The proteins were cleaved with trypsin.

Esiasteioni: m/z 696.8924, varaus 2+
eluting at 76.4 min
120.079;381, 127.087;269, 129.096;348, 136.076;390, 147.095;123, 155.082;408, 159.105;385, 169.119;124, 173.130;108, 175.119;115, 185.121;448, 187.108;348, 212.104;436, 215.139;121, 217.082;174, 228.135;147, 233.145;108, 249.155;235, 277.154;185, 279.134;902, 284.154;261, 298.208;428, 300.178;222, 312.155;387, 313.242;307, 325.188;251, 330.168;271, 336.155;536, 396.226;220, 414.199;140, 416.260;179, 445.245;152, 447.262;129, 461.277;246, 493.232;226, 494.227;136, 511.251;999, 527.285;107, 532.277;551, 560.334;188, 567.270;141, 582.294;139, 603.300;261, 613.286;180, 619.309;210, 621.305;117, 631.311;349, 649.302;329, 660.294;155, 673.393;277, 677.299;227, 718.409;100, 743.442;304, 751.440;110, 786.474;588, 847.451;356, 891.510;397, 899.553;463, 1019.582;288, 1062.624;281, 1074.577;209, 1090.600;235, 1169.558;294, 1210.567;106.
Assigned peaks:
- imm(Y), 136.076
- y(2), 279.134
- y(3), 336.155
- b(4), 461.277
- y(5), 532.277
- y(6), 619.309
Best match: ALLYVITSPVGPY
Reliability: confident, 99%
Modifications: none | Elemental formula: C68H105N13O18 | Calculated mass: 1391.7701 Da | Precursor error: +0.1 ppm | Intensity explained: 16% | Cleavages seen: 5 of 12 | Measured neutral mass: 1391.770 Da